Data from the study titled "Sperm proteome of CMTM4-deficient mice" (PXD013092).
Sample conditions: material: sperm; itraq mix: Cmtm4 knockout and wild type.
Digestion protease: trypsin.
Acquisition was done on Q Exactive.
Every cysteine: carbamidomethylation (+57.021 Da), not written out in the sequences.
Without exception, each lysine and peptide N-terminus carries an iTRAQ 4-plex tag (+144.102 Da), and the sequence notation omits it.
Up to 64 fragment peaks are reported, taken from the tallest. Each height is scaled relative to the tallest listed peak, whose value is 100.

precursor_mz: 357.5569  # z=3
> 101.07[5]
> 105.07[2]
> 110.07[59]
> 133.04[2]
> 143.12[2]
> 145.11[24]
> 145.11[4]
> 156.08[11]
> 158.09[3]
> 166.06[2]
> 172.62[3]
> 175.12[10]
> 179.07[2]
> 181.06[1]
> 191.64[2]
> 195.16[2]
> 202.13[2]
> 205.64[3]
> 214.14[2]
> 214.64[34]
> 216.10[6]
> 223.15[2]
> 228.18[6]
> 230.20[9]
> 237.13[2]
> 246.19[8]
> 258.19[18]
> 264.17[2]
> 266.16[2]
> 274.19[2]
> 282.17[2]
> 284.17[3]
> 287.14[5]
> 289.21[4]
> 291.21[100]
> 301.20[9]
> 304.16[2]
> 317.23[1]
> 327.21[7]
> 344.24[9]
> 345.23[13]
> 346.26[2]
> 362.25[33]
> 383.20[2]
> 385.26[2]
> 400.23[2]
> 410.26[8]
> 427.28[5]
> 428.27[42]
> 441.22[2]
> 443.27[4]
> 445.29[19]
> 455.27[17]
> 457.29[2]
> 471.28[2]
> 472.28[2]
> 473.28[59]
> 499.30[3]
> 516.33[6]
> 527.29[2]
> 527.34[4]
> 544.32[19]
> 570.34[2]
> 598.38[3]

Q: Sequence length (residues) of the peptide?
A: 7 residues.

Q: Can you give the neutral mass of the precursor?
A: That works out to 1069.649 Da: (m/z − 1.00728) × 3.

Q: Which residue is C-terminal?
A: Lysine (K)

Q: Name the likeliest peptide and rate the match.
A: LSQAVHK
Reliability: secure

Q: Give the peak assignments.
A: y1 (291.21) | y2 (428.27) | y2²⁺ (214.64) | y3 (527.34) | y3²⁺ (264.17) | y4 (598.38) | b1 (258.19) | b2 (345.23) | b3 (473.28) | b4 (544.32) | y1-NH3 (274.19) | y2-H2O (410.26) | b2-H2O (327.21) | b3-H2O (455.27) | b4-NH3 (527.29) | a1 (230.20) | a2 (317.23) | a3 (445.29) | a4 (516.33) | SQ internal (216.10) | VH internal (237.13) | SQA internal (287.14) | imm. Q (101.07) | imm. H (110.07) | cleaved tag (145.11)